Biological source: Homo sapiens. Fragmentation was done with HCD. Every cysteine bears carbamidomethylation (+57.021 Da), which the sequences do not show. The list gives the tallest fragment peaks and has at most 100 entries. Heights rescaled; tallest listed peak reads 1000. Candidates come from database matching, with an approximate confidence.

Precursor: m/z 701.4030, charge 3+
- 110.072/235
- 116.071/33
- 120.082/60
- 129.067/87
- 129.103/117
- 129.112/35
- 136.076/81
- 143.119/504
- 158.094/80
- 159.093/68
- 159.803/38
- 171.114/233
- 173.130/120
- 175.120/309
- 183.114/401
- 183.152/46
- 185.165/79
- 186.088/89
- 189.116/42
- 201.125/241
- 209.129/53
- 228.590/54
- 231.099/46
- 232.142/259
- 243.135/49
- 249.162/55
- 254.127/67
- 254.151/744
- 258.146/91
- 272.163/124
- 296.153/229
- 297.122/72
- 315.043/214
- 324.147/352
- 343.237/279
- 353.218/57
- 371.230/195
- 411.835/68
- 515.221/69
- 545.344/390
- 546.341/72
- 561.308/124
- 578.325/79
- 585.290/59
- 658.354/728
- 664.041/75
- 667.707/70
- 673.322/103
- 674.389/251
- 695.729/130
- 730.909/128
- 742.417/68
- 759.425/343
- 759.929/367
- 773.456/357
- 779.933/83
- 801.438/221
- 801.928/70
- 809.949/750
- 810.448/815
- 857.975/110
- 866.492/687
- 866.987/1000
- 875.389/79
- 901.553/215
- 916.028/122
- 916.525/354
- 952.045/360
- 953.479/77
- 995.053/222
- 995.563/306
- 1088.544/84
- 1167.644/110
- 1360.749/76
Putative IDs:
1. LSAVLTGHRHEKVEAVLSR [99%]
Error: +5.5 ppm; Matched intensity: 67%; Backbone bonds with an ion: 12 of 18; From protein: EMILIN-1 (EMILIN1, Q9Y6C2)
Fragment matches: 110.072 imm H, 143.119 internal AV-CO, 158.094 y(1)-NH3, 171.114 internal AV, 173.130 a(2), 175.120 y(1), 183.114 b(2)-H2O, 201.125 b(2), 254.151 b(3)-H2O, 258.146 internal EK, 272.163 b(3), 343.237 a(4), 353.218 b(4)-H2O, 371.230 b(4), 545.344 y(5), 674.389 y(6), 695.729 precursor-NH3^3, 730.909 y(12)^2, 759.425 y(13)^2, 759.929 y(13)^2 iso1, 773.456 y(7), 801.438 y(14)-NH3^2, 809.949 y(14)^2, 810.448 y(14)^2 iso1, 857.975 y(15)-NH3^2, 866.492 y(15)^2, 866.987 y(15)^2 iso1, 901.553 y(8), 916.028 y(16)^2, 995.053 y(18)^2, 995.563 y(18)^2 iso1